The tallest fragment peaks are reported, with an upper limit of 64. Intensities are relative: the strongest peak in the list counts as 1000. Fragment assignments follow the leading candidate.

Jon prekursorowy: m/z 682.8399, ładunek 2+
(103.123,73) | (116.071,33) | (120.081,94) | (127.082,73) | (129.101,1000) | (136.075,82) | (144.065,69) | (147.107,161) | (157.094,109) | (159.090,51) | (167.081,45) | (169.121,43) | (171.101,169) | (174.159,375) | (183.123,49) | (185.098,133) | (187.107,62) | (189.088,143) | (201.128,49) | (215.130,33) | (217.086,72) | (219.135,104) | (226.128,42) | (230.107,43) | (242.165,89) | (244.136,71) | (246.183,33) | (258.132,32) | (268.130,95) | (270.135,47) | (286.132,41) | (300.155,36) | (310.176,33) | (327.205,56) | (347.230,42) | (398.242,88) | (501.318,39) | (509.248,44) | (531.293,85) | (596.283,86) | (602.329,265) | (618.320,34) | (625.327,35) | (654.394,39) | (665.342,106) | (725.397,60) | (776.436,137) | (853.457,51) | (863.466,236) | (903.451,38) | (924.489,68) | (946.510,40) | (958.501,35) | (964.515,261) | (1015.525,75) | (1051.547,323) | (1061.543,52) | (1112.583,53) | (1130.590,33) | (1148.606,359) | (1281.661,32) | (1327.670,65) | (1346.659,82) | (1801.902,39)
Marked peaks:
ion	m/z
y1-H2O	129.101
a2	189.088
y2	246.183
y3	347.230
y12++	625.327
y7	776.436
y8	863.466
y9-H2O	946.510
y9	964.515
y10	1051.547
y11-H2O	1130.590
y11	1148.606
Peptide: DTPSTSGMQLTVK - near certain, 99%
PTMs: none | Elemental formula: C56H97N15O22S | Mass error: -0.1 ppm | Measured neutral mass: 1363.665 Da | Residues whose order the peaks leave open: G7-L10, V12-K13

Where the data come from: Digest: trypsin.